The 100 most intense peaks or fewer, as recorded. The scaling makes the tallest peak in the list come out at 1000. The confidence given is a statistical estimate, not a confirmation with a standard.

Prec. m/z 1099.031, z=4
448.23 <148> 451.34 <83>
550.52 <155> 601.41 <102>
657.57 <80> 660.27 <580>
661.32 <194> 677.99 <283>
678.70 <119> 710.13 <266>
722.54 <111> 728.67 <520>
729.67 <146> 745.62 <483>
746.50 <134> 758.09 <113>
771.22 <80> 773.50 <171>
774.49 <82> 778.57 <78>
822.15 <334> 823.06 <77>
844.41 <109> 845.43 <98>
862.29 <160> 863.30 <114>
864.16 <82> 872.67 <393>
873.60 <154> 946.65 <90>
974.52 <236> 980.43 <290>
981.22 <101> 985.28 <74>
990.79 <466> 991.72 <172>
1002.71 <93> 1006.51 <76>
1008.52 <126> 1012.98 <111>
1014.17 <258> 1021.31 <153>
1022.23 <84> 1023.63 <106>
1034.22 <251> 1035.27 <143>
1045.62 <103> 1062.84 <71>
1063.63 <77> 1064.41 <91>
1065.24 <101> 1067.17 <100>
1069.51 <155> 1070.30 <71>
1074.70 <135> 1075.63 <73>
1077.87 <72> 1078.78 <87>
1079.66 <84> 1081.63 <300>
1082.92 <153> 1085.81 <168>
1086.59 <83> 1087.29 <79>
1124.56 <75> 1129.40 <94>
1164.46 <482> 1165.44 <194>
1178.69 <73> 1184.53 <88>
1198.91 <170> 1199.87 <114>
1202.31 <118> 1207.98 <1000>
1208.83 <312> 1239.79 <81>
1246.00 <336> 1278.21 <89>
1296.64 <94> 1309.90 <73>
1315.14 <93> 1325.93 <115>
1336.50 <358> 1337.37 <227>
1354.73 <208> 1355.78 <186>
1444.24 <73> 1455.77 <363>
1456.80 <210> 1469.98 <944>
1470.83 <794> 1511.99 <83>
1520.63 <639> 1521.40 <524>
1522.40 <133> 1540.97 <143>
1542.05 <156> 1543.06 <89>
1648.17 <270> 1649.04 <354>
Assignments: 448.23: y4 | 660.27: y6 | 773.50: y7 | 844.41: y8 | 1354.73: y14 | 677.99: y14++ | 1455.77: y15 | 728.67: y15++ | 990.79: y20++ | 1034.22: y21++ | 1069.51: y22++ | 1325.93: y27++ | 601.41: b8++ | 722.54: b10++ | 758.09: b11++ | 822.15: b12++ | 872.67: b13++ | 1164.46: b19++ | 1207.98: b20++ | 1336.50: b22++ | 1469.98: b25++ | 1520.63: b26++ | 1648.17: b29++ | 1124.56: y23-H2O++ | 1184.53: b8-NH3 | 1296.64: b9-H2O | 451.34: a2 | 661.32: y6 M+1 | 774.49: y7 M+1 | 1355.78: y14 M+1 | 1456.80: y15 M+1
Call: [+304.2071]-SSPC[+57.0215]HSQLLEAQTPEASQASPC[+57.0215]PAVTPSAPSAALPDEGSR
ID confidence: 99%
Modified residues: a TMTpro tag on the N-terminus, carbamidomethylation on C4 and carbamidomethylation on C22; Bonds covered: 16 of 39; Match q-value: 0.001; Protein: 182 kDa tankyrase-1-binding protein (TNKS1BP1, Q9C0C2); Protein's organism: Homo sapiens; Neutral mass: 4392.095 Da; Order not fixed by the main ion series: S1-L8, L9-E10, P14-Q18, P21-C22, P23-V25, P27-A29, P30-A32, P35-D36, E37-R40

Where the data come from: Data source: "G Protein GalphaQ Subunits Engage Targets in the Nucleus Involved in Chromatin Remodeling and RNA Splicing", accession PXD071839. organism=Homo sapiens. Sample details: strain: HEK293A; material: cells; extract: streptavidin pulldown of biotinylated proteins; multiplexed conditions: Galphaq(Q209L)-TurboID, Galphaq(wild type)-TurboID, TurboID-CaaX control. Digestion protease: trypsin. Which instrument and fragmentation? Orbitrap Fusion and CID. MS2 resolution: low (0.5 m/z tolerance).